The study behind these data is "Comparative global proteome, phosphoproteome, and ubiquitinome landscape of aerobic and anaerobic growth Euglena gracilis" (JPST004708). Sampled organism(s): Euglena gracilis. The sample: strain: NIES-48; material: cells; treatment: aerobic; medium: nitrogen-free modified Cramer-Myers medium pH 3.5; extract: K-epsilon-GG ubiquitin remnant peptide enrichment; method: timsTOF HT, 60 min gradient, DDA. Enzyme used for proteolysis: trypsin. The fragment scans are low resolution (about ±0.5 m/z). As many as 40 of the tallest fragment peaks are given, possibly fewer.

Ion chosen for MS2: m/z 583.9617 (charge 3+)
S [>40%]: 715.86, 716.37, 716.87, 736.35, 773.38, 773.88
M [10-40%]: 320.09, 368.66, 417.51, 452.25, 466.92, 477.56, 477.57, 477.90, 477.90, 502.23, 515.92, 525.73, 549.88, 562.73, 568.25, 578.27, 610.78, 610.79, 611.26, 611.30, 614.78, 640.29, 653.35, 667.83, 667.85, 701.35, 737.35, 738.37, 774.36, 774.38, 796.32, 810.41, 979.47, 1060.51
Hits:
* GFDPLGLAKDPATYER	99%
PTMs: none; Formula: C79H120N20O25; Monoisotopic mass: 1748.8733 Da; Neutral mass: 1748.863 Da; Order not shown by the fragments: G1-F2, G6-L7, K9-D10, P11-A12, T13-R16
Peak identities: 320.09 = b3 | 368.66 = y6^2+ | 477.57 = y13^3+ | 502.23 = a5 | 515.92 = y14^3+ | 525.73 = y9^2+ | 568.25 = y4 | 578.27 = p-H2O^3+ | 611.30 = y11^2+ | 667.83 = y12^2+ | 715.86 = y13^2+ | 736.35 = y6 | 737.35 = y6 isotope | 773.88 = y14^2+ | 979.47 = y8